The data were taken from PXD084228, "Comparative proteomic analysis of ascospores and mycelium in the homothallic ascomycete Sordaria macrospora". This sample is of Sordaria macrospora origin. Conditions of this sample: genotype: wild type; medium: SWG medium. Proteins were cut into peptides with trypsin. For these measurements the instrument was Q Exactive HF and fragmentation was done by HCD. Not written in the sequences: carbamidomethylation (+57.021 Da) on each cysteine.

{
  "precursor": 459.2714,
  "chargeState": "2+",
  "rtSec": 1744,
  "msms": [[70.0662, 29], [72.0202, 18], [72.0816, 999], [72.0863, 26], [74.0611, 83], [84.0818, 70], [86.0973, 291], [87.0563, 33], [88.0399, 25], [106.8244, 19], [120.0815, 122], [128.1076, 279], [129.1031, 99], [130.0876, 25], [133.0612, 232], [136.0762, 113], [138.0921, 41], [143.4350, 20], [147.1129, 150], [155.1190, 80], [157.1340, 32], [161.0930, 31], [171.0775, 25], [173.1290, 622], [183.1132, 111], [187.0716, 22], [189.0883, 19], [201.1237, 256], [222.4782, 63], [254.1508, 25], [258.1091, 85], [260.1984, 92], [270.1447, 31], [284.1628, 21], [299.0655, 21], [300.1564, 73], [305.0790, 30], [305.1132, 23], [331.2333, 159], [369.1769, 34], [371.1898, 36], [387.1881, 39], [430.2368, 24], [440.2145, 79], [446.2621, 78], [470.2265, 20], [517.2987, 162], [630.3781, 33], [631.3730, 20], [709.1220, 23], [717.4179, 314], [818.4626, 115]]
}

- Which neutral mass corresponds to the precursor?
  That works out to 916.528 Da: (m/z − 1.00728) × 2.

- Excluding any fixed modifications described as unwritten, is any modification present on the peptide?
  No reportable modification.

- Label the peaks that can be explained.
  147.1129	y1
260.1984	y2
331.2333	y3
446.2621	y4
517.2987	y5
630.3781	y6
717.4179	y7
818.4626	y8
201.1237	b2
129.1031	y1-H2O
130.0876	y1-NH3
183.1132	b2-H2O
270.1447	b3-H2O
173.1290	a2
161.0930	internal-TS-CO
171.0775	internal-TS-H2O
187.0716	internal-AD
189.0883	internal-TS
258.1091	internal-ADA
300.1564	internal-LAD
371.1898	internal-LADA
387.1881	internal-SLAD
72.0816	imm. V
74.0611	imm. T
84.0818	imm. K-NH3
86.0973	imm. L/I
88.0399	imm. D

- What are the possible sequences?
  VTSLADALK
How sure: 0.99

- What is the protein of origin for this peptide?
  Ribose-phosphate pyrophosphokinase 1 (SMACR_01739, A0A8S9A267), residues 178 to 186.

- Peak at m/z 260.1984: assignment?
  That peak, m/z 260.1984, is y2: the last 2 residues (LK), charge 1+.

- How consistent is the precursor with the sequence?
  Theoretical m/z 459.2687; mass error +5.8 ppm.